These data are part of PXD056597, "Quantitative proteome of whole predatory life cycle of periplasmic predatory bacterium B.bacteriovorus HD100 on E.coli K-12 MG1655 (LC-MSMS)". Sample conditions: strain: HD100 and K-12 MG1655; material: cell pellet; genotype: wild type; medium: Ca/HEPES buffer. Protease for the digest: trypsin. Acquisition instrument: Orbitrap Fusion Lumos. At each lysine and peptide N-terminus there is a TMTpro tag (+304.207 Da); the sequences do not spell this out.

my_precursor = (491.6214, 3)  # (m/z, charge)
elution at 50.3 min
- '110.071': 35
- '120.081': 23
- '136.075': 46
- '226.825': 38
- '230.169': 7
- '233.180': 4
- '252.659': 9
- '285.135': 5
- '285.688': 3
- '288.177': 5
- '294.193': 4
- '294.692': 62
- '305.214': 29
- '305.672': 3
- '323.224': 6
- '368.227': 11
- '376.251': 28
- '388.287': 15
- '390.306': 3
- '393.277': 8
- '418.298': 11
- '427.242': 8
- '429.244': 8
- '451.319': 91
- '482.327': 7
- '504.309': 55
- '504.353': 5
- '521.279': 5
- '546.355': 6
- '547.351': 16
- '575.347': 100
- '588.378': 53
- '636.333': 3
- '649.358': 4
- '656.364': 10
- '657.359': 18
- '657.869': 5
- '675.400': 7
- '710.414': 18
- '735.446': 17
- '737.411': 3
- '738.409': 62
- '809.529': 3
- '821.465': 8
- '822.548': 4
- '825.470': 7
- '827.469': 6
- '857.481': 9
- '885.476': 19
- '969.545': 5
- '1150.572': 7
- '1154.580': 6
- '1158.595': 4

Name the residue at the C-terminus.
Lysine (K).

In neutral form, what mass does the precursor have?
Take the m/z, subtract 1.00728, multiply what remains by 3, and you get 1471.842 Da.

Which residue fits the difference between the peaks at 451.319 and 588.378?
Peak-to-peak difference 137.059; matches histidine (H), residue mass 137.059.

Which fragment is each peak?
immonium H (110.071) | immonium F (120.081) | immonium Y (136.075) | int. FH (285.135) | y(2)++ (294.692) | tag ion (305.214) | y(3)++ (368.227) | b(1) (376.251) | y(1) (451.319) | b(2) (504.309) | a(3) (547.351) | b(3) (575.347) | y(2) (588.378) | a(4) (710.414) | y(3) (735.446) | b(4) (738.409) | a(5) (857.481) | b(5) (885.476) | y(5) (969.545)

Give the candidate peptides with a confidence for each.
AQAYFHK
Estimated confidence: 99%
Other contenders: none

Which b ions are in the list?
b1, b2, b3, b4 and b5.